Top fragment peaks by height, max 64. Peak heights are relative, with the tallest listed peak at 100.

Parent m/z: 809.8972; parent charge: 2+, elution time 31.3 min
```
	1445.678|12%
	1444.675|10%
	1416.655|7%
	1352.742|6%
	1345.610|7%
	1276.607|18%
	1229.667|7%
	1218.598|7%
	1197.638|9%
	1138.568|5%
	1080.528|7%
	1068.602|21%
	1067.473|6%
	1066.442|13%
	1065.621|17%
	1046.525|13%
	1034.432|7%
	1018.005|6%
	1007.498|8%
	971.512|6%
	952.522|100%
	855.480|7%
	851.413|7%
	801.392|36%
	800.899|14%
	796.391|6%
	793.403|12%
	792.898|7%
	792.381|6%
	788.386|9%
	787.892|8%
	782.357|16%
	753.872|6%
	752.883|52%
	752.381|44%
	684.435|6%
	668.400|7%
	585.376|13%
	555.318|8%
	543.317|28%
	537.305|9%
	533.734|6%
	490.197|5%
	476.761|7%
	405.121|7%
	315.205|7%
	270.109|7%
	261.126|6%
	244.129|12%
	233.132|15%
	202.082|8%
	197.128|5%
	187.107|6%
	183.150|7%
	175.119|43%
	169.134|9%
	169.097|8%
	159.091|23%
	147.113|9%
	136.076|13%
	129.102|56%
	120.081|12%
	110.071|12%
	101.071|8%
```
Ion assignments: immonium W at 159.091, y1+ at 175.119, b3+ at 405.121, y10++ at 543.317, y5+ at 585.376, y6+ at 684.435, y13++ at 752.381, y13++ isotope at 752.883, precursor-H2O++ at 800.899, precursor-NH3++ at 801.392, b9+ at 1034.432, y10-NH3+ at 1068.602, y11-NH3+ at 1197.638, b12+ at 1345.610, b13+ at 1444.675, b13+ isotope at 1445.678
Best candidate: DCWEGGMRVPTLVR
Confidence in the match: secure
Modified residues: none
Precursor mass error: +2.6 ppm
Cleavages seen: 7 of 13
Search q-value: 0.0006
Protein match: Sulfatase (Amuc_0451, B2UNH7)
Location: 384-397
Residues the ladder does not order: C2-W3, G5-R8, P10-L12

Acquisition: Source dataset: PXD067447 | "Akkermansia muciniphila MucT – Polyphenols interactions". Sample origin: Akkermansia muciniphila ATCC BAA-835. Sample conditions: strain: MucT (ATCC BAA-835); material: cells; medium: basal medium; treatment: vehicle control; time: 21 h. enzyme=trypsin. Spectra were acquired by HCD fragmentation; the instrument was Orbitrap Exploris 480.